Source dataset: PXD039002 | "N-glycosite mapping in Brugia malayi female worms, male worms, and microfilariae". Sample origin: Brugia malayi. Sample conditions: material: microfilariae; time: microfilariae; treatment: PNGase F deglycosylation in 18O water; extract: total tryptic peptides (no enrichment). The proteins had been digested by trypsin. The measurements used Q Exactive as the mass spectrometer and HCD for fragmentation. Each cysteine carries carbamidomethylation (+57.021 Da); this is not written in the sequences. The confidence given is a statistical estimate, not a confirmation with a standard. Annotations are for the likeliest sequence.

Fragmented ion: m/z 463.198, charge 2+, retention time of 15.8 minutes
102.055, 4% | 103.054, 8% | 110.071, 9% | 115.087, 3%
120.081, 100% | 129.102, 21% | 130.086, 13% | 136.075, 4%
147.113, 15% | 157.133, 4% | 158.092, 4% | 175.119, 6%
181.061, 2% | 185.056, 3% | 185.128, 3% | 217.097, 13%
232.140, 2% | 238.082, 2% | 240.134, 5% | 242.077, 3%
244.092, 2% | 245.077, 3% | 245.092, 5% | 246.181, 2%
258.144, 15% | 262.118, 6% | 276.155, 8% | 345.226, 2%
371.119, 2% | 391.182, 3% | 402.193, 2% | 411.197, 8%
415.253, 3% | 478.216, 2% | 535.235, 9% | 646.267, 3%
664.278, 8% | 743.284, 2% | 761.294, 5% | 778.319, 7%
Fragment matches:
| m/z | ion |
|---|---|
| 147.113 | y1 +K |
| 276.155 | y2 +E |
| 391.182 | y3 +D |
| 478.216 | y4 +S |
| 535.235 | y5 +G |
| 664.278 | y6 +E |
| 778.319 | y7 +N |
| 262.118 | b2 +FN |
| 129.102 | y1-18 |
| 130.086 | y1-17 |
| 258.144 | y2-18 |
| 646.267 | y6-18 |
| 761.294 | y7-17 |
| 245.092 | b2-17 |
| 244.092 | internal-NE |
| 245.077 | internal-DE |
| 102.055 | imm. E |
| 120.081 | imm. F |
Best match: FNEGSDEK
Match confidence: near certain
Modified residues: none; Molecular formula: C38H56N10O17; Intensity explained: 71%; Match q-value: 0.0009; From protein: ATP synthase subunit alpha (Bm13837, A0A0K0IZ73); Residues: 215-222